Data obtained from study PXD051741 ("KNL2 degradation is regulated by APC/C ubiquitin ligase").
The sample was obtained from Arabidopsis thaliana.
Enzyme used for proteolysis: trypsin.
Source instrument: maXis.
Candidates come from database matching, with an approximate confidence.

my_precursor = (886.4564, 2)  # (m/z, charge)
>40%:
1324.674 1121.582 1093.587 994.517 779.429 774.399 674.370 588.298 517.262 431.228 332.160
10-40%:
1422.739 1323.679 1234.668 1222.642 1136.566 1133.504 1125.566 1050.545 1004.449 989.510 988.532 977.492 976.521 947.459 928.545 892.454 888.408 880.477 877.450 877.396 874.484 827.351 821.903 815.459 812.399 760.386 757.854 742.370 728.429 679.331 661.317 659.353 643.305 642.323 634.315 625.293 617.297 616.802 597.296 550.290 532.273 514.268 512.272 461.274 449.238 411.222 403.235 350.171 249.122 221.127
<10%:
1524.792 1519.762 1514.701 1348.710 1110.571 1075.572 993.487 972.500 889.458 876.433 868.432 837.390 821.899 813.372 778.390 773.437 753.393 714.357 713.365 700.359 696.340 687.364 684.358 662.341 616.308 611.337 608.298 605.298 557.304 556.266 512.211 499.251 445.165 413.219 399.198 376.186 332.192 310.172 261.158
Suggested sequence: SEAIDNDVISPAVGSGIK, 0.20 or FVSTGGLETTKEFVEK, 0.05 or anything else, 0.75
The fragments do not clearly separate these candidates.
Labelled peaks, taking the likeliest candidate:
m/z 461.274: y5
m/z 728.429: y8
m/z 815.459: y9
m/z 827.351: b8-NH3
m/z 877.450: parent-H2O^2
m/z 928.545: y10